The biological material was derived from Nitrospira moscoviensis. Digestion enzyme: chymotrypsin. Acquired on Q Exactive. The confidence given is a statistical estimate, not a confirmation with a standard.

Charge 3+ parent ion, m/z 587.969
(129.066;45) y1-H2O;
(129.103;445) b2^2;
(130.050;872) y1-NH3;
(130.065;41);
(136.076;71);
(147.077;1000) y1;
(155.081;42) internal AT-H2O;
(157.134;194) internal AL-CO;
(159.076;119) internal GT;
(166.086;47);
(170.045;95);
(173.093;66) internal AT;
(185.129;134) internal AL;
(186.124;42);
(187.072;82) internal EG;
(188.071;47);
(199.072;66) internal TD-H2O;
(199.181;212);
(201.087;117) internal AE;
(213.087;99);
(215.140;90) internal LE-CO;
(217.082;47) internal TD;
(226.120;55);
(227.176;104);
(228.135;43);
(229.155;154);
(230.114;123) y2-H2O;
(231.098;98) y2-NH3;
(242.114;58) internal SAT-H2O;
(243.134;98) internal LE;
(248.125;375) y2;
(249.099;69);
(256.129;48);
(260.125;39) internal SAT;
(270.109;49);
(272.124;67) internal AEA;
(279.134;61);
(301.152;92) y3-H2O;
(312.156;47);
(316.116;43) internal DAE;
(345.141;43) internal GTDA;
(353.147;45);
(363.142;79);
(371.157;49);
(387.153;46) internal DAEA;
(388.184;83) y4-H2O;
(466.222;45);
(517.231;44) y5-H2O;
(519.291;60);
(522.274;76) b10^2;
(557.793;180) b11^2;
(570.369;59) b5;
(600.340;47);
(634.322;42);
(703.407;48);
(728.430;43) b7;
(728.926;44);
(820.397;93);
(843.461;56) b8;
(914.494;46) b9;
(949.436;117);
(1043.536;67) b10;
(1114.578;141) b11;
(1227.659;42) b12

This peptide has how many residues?
The peptide is 17 residues long.

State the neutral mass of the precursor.
Neutral mass: 1760.885 Da; formula: (m/z − 1.00728) × 3.

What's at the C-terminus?
Glutamine, i.e. Q.

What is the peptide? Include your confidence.
KKALEGTDAEAIESATQ [almost certain, 99%]

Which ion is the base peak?
At m/z 147.077: y1, corresponding to the last residue (Q), charge 1+.

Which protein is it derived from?
Chaperone protein DnaK (dnaK, A0A0K2GDF1), residues 568 to 584.

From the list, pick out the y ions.
y1 and y2.

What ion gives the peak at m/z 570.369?
The peak at m/z 570.369 is b5: the first 5 residues (KKALE), charge 1+.